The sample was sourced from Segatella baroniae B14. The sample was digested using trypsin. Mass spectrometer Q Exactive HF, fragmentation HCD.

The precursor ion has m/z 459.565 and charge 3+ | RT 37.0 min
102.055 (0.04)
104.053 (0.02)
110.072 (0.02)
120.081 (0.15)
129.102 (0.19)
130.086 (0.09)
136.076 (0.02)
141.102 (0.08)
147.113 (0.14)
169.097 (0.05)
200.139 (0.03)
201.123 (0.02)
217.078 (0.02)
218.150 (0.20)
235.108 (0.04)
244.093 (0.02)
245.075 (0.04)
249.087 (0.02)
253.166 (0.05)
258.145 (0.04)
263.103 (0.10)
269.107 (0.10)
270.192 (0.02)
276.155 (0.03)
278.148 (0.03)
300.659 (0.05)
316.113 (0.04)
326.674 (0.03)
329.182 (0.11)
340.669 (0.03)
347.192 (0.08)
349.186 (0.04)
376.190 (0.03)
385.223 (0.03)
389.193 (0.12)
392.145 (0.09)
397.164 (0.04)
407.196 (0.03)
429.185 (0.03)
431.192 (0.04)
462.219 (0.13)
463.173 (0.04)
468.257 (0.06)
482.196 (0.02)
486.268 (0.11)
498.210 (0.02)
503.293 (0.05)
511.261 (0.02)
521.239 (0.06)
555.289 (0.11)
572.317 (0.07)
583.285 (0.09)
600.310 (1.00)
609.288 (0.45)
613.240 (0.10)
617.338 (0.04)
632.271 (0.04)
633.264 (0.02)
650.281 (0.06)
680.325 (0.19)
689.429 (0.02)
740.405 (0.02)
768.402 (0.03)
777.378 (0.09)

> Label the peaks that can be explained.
{"E immonium": 102.055, "F immonium": 120.081, "y1-H2O": 129.102, "y1-NH3": 130.086, "int(PA-CO)": 141.102, "y1": 147.113, "int(PA)": 169.097, "y2-H2O": 200.139, "y2-NH3": 201.123, "y2": 218.150, "int(FD-CO)": 235.108, "int(DE)": 245.075, "b2-NH3": 253.166, "int(FD)": 263.103, "b2": 270.192, "b5^2": 300.659, "int(DEA)": 316.113, "y3-H2O": 329.182, "y6^2": 340.669, "y3": 347.192, "b6^2": 349.186, "b7-NH3^2": 376.190, "b3": 385.223, "y7^2": 389.193, "int(FDE)": 392.145, "int(PAFD)": 431.192, "y4": 462.219, "b4-H2O": 468.257, "b4": 486.268, "a5": 572.317, "b5-NH3": 583.285, "b5": 600.310, "y5": 609.288, "y6": 680.325, "a7": 740.405, "b7": 768.402, "y7": 777.378}

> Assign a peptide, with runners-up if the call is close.
LRDTNPAFDEAK [0.99]
Probably mixed in: MHQTDIENMEK/3 at m/z 459.20, with b2 269.107, y2 276.155, b3 397.164, y3 407.196, b4 498.210, y4 521.239, b5 613.240, y5 650.281